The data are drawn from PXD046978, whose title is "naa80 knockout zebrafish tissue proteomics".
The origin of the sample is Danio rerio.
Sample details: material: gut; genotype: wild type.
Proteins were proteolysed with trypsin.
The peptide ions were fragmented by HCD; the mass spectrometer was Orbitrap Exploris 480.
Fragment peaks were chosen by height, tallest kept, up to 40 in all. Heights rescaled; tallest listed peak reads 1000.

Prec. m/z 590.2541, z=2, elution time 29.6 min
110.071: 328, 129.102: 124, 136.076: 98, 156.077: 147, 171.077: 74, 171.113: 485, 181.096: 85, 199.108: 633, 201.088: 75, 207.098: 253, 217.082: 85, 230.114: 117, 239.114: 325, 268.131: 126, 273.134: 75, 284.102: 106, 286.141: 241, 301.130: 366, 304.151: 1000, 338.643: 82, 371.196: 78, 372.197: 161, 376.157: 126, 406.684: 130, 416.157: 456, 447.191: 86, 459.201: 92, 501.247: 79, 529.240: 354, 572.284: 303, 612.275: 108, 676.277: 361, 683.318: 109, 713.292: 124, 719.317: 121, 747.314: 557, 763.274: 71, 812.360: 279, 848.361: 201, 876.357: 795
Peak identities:
- immonium H, 110.071
- immonium Y, 136.076
- internal PT-28, 171.113
- internal PT-18, 181.096
- internal PT, 199.108
- internal AE, 201.088
- y2, 207.098
- a2, 273.134
- y3-18, 286.141
- b2, 301.130
- y3, 304.151
- b5(2+), 338.643
- internal DIM(ox), 376.157
- b3, 416.157
- internal DIM(ox)A, 447.191
- a4, 501.247
- b4, 529.240
- b5-64, 612.275
- b5, 676.277
- b6-64, 683.318
- a6, 719.317
- b6, 747.314
- b7-64, 812.360
- a7, 848.361
- b7, 876.357
Proposed peptides:
* YHDIM(ox)AEPTS 99%
Elemental formula: C50H74N12O19S | Theoretical neutral mass: 1178.4914 Da | Matched intensity: 78% | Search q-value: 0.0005 | Protein match: Alcohol dehydrogenase 8a (adh8a, Q6P0S5) | Protein's organism: Danio rerio | Measured neutral mass: 1178.494 Da